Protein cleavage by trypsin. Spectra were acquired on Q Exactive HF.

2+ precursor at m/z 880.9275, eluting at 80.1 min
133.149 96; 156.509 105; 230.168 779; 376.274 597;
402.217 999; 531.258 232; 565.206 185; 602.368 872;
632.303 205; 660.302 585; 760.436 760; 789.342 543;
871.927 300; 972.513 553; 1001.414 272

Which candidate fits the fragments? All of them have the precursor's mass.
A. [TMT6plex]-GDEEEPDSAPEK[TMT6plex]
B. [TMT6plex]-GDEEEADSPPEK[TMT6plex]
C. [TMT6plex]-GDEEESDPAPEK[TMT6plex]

[TMT6plex]-GDEEEPDSAPEK[TMT6plex] (A). Number of matched b and y ions: 9 for A, 7 for B and 7 for C.

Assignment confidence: very high, 99%
Fragment ions:
y1 376.274
y3 602.368
y5 760.436
y7 972.513
b2 402.217
b3 531.258
b4 660.302
b5 789.342
b7 1001.414
a4 632.303
precursor-H2O²⁺ 871.927
tag ion 230.168